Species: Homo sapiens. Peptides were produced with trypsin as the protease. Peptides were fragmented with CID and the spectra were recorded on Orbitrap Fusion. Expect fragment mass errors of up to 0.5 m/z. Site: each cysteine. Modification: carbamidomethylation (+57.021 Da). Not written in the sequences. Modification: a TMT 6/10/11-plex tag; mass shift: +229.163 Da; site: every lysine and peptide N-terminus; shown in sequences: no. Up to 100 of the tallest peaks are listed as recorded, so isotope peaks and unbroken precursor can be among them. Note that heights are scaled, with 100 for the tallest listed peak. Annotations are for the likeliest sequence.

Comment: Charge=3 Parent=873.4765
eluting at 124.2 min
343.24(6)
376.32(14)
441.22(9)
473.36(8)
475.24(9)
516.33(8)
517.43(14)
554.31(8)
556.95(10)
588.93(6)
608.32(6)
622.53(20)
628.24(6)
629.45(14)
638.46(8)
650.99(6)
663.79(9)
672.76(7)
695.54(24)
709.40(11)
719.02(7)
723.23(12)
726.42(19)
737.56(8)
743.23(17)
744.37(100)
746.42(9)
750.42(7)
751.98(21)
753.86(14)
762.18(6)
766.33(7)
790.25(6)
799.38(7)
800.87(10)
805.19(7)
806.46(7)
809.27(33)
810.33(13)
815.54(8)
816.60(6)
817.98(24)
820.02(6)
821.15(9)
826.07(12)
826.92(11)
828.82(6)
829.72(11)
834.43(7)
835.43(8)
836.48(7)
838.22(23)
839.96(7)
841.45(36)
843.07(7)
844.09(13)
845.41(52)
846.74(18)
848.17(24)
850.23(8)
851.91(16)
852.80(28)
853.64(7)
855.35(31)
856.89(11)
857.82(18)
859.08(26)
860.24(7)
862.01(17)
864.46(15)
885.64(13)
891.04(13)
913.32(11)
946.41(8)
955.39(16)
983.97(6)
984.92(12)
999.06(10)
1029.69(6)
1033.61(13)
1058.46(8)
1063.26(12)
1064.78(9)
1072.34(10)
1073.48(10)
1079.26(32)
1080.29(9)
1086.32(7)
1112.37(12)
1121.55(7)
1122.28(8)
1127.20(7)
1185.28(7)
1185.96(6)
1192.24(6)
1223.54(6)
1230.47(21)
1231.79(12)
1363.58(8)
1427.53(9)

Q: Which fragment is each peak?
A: 376.32 (y1), 475.24 (y2), 517.43 (b5²⁺), 622.53 (y3), 709.40 (y4), 746.42 (b9²⁺), 750.42 (b2), 857.82 (y12²⁺), 891.04 (b11²⁺), 955.39 (b12²⁺), 999.06 (b13²⁺), 1033.61 (b5), 1122.28 (b15²⁺)

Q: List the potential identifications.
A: YKPGEPITFCEESFVK
How sure: 99%
Also possible: none close

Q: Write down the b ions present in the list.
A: b2, b5, b9, b11, b12, b13 and b15.

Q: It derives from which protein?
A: DENN domain-containing protein 1B (DENND1B, Q6P3S1), residues 347 to 362.

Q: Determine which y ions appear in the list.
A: y1, y2, y3, y4 and y12.